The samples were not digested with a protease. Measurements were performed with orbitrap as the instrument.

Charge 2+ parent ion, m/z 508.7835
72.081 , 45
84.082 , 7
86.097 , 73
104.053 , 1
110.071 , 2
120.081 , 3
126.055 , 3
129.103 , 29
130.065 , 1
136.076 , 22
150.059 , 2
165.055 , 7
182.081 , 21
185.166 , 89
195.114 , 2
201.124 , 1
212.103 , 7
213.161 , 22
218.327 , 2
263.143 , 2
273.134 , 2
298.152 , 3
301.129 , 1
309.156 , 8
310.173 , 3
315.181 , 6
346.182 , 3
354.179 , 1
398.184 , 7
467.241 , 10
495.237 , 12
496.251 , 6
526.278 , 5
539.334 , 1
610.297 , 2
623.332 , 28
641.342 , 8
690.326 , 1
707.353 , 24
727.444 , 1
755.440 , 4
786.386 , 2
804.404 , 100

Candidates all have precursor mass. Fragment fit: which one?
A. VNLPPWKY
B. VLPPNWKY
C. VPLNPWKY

The answer is VLPPNWKY, option B. b and y ions matched in the spectrum: 3 for A, 8 for B and 5 for C.

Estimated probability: 99%
Matched peaks:
72.081	imm. V
84.082	imm. K-NH3
86.097	imm. L/I
136.076	imm. Y
182.081	y1
185.166	a2
195.114	internal-PP
212.103	internal-PN
213.161	b2
273.134	internal-NW-CO
301.129	internal-NW
309.156	internal-PPN
310.173	y2
315.181	internal-WK
354.179	y5²⁺
398.184	internal-PNW
495.237	internal-PPNW
496.251	y3
526.278	internal-PNWK
610.297	y4
623.332	internal-PPNWK
690.326	y5-NH3
707.353	y5
804.404	y6